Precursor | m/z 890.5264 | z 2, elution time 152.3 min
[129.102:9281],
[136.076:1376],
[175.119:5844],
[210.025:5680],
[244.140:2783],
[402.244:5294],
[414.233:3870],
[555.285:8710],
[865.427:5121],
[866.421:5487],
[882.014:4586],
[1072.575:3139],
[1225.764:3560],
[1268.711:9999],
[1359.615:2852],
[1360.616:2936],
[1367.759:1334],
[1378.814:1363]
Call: SRPVDKGLILIADNIR, probability 90%
Chemical formula: C78H138N24O23 | Matched intensity: 43% | Cleavages seen: 4 of 15 | From protein: Threonylcarbamoyl-AMP synthase (tsaC, Q88RQ9) | Organism: Pseudomonas putida | Neutral mass: 1779.038 Da
Identified fragments:
[129.102:9281] <?>,
[136.076:1376] <?>,
[175.119:5844] <y1>,
[210.025:5680] <?>,
[244.140:2783] <b2>,
[402.244:5294] <y3>,
[414.233:3870] <internal DKGL>,
[555.285:8710] <b5>,
[865.427:5121] <?>,
[866.421:5487] <?>,
[882.014:4586] <precursor-NH3++>,
[1072.575:3139] <?>,
[1225.764:3560] <y11>,
[1268.711:9999] <?>,
[1359.615:2852] <?>,
[1360.616:2936] <?>,
[1367.759:1334] <?>,
[1378.814:1363] <b13>

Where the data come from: Sample organism: Pseudomonas putida KT2440. Recorded for this sample: strain: PaW85 (KT2440 isogenic); material: whole cells; genotype: rluA deletion; medium: M9 glucose + casamino acids; time: mid-log phase. The peptides result from digestion with trypsin. The spectra were recorded on LTQ Orbitrap XL.